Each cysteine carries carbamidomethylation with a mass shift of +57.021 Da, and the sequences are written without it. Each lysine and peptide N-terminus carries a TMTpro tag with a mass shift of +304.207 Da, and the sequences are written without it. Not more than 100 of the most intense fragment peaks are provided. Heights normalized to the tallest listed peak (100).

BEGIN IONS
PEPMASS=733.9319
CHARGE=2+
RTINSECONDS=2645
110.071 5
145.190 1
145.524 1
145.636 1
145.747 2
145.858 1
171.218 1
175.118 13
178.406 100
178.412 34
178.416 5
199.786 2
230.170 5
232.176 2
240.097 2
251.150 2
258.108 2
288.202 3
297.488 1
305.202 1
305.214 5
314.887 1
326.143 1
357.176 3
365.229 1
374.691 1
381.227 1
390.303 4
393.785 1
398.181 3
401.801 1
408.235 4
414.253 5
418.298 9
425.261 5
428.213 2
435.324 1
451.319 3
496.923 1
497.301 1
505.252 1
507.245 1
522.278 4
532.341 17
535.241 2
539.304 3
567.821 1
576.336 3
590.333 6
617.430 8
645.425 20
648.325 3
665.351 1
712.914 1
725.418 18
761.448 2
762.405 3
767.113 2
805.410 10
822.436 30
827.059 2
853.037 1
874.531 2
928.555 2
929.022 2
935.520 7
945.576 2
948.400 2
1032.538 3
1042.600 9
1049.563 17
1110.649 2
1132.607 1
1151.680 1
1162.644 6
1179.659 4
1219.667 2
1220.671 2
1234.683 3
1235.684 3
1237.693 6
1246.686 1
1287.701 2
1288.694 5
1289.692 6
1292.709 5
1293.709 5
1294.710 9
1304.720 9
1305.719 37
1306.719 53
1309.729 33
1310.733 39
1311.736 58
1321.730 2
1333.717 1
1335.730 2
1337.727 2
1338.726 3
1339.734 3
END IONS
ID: LNIPWNHIR
Confidence: 99%
Modified residues: only the fixed ones | Monoisotopic mass: 1465.8479 Da | Precursor error: +0.9 ppm | Matched intensity: 29% | Backbone bonds with an ion: 7 of 8 | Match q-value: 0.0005 | Species: Homo sapiens | Precursor neutral mass: 1465.849 Da
Peak assignments: 175.118 y1 +R, 288.202 y2 +I, 425.261 y3 +H, 539.304 y4 +N, 822.436 y6 +PW, 935.520 y7 +I, 1049.563 y8 +N, 418.298 b1 +L, 532.341 b2 +N, 645.425 b3 +I, 928.555 b5 +PW, 1042.600 b6 +N, 1179.659 b7 +H, 590.333 b7^2, 408.235 y3-NH3, 522.278 y4-NH3, 805.410 y6-NH3, 1032.538 y8-NH3, 390.303 a1, 617.430 a3, 725.418 precursor-NH3^2, 398.181 internal-PWN, 535.241 internal-PWNH, 648.325 internal-PWNHI, 110.071 immonium H, 305.214 tag ion

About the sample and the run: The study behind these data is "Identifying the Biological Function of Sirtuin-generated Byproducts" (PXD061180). The sample analysed here came from Homo sapiens. Sample conditions: strain: HCT116; material: cell lysate; extract: soluble fraction after 48-58 °C heat gradient; multiplexed treatments: water control, O-acetyl-ADP-ribose, ADP-ribose, nicotinamide, NAD, AMP (1 mM each). Digest: trypsin. The peptide ions were fragmented by HCD; the mass spectrometer was Orbitrap Fusion Lumos.